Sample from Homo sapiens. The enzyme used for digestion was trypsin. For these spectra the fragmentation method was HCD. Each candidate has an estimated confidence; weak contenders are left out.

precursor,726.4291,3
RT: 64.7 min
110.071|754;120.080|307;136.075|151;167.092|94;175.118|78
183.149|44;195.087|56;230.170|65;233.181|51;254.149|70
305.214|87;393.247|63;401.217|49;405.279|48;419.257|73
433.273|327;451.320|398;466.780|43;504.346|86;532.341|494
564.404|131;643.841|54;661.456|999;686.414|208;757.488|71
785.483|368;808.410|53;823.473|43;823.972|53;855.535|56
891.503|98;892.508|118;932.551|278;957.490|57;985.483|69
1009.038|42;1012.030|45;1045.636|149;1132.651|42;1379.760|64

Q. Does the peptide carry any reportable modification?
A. Yes. Modification list: a TMTpro tag on the N-terminus and a TMTpro tag on K14.

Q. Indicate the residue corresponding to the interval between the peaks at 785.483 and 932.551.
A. The spacing comes out at 147.068. That corresponds to phenylalanine (F), residue mass 147.068.

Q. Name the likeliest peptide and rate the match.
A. [TMTpro]-QVPGVFLYNGHPIK[TMTpro]
Confidence: 0.99
Also possible: none found

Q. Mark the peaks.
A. 451.320 [y1], 564.404 [y2], 661.456 [y3], 855.535 [y5], 1132.651 [y7], 823.473 [y12^2], 433.273 [b1], 532.341 [b2], 686.414 [b4], 785.483 [b5], 932.551 [b6], 1045.636 [b7], 1379.760 [b10], 405.279 [a1], 504.346 [a2], 757.488 [a5], 167.092 [int(GH-28)], 195.087 [int(GH)], 254.149 [int(VPG)], 401.217 [int(PGVF)], 110.071 [Imm-H], 120.080 [Imm-F], 136.075 [Imm-Y], 305.214 [intact tag], 823.972 [y12^2 13C]

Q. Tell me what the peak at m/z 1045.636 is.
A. It is b7 at m/z 1045.636: the first 7 residues (QVPGVFL), charge 1+.